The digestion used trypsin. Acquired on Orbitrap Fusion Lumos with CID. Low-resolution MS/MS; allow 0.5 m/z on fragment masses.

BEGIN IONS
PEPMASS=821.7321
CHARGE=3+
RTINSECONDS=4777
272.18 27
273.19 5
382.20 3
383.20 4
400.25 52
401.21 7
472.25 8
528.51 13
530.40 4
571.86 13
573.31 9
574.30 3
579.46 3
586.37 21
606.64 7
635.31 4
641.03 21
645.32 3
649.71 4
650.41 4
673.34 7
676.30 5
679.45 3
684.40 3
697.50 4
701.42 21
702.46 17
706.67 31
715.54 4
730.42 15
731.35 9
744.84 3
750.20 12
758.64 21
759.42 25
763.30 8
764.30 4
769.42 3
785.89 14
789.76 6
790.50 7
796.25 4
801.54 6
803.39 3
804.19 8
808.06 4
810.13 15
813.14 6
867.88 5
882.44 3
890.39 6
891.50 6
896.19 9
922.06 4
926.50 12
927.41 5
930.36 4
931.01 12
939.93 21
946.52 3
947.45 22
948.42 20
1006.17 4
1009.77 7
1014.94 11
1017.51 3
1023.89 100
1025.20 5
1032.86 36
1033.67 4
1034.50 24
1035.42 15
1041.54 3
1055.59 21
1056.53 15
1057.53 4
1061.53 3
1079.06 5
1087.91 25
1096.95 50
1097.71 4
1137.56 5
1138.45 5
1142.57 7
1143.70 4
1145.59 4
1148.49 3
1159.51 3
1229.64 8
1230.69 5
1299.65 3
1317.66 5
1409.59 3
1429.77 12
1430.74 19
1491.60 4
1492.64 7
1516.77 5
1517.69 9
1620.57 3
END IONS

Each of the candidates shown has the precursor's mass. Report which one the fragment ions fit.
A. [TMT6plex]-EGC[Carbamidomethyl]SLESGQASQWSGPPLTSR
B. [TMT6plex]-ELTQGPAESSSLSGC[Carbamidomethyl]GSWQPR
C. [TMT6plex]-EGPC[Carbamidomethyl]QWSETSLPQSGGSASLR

[TMT6plex]-ELTQGPAESSSLSGC[Carbamidomethyl]GSWQPR, labeled B.

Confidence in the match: 0.99
Matched peaks:
1023.89 → b18-H2O^2+
400.25 → y3
1096.95 → b19^2+
1032.86 → b18^2+
706.67 → b12-H2O^2+
272.18 → y2
1034.50 → y9
947.45 → y8
701.42 → b4
586.37 → y4
939.93 → b17^2+
1055.59 → b8
730.42 → y6
1056.53 → b8 iso1
1035.42 → y9 iso1
528.51 → b8^2+
571.86 → b9^2+
1429.77 → b12
926.50 → b7
750.20 → b13-H2O^2+
731.35 → y6 iso1
573.31 → b3
896.19 → b16^2+
472.25 → b2
1229.64 → b10
673.34 → y5
401.21 → y3 iso1
1142.57 → b9
890.39 → y7
1516.77 → b13
927.41 → b7 iso1
1230.69 → b10 iso1
383.20 → y3-NH3
1143.70 → b9 iso1
715.54 → b12^2+
684.40 → b4-NH3
769.42 → y14^2+
1299.65 → b11-NH3